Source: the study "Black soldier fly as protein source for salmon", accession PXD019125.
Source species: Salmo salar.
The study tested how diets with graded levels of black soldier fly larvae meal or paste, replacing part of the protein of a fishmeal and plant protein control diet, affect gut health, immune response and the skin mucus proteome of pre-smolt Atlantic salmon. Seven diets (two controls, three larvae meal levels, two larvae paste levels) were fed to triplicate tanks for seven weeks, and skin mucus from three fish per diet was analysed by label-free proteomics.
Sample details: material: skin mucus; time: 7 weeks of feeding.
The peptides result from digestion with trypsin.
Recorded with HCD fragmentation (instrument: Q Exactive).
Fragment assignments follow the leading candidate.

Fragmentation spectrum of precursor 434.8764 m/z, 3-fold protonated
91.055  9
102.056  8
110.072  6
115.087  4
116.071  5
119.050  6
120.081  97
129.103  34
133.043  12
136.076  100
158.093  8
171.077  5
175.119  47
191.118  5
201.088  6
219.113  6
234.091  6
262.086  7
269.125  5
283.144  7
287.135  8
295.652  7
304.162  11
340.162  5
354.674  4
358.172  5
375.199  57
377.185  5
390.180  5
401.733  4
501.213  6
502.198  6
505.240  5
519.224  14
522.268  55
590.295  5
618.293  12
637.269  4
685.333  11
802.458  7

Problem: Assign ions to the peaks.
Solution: 175.12: y(1); 304.16: y(2); 375.20: y(3); 522.27: y(4); 685.33: y(5); 262.09: b(2); 390.18: b(3); 519.22: b(4); 618.29: b(5); 158.09: y(1)-NH3; 287.14: y(2)-NH3; 358.17: y(3)-NH3; 505.24: y(4)-NH3; 501.21: b(4)-H2O; 502.20: b(4)-NH3; 133.04: a(1); 234.09: a(2); 590.30: a(5); 191.12: int FA-CO; 201.09: int AE; 219.11: int FA; 102.06: immonium E; 120.08: immonium F; 136.08: immonium Y

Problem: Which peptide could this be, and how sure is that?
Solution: C[+57.0215]TKEVYFAER, probability 0.99